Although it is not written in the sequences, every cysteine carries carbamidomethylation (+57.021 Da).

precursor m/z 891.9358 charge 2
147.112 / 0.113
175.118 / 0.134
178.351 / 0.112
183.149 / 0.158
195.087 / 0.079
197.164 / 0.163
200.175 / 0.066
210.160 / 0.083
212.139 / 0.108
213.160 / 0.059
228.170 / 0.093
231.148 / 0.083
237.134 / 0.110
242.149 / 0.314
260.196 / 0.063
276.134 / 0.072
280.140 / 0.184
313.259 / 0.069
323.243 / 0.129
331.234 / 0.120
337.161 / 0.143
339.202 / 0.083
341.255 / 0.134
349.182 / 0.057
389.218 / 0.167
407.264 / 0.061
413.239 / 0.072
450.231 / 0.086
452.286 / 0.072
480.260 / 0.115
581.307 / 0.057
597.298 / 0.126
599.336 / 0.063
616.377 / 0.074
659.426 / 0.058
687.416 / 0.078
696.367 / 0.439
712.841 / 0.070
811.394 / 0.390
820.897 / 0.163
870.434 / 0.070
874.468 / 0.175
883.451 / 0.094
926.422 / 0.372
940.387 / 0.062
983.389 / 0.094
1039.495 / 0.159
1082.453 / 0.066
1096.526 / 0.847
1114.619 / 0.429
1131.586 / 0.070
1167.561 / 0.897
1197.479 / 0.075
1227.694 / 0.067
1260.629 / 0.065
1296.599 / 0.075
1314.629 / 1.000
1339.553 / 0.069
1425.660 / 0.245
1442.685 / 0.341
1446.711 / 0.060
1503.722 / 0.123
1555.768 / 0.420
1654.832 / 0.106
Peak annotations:
280.140	b2+
820.897	y14++
337.161	b3+
1503.722	y13+
331.234	y3+
147.112	y1+
983.389	b8+
1131.586	y10+
1339.553	b11+
1082.453	b9+
1260.629	y11+
260.196	y2+
1446.711	y12+
Suggested sequence: [+43.0058]-VHGWETDDVEQIAIK [0.40]

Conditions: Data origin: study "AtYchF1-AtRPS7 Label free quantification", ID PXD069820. Derived from Arabidopsis thaliana. Recorded for this sample: material: whole seedlings; time: 11 days old. Cleaved with trypsin. Fragmentation was carried out by HCD, with Orbitrap Fusion Lumos as the instrument.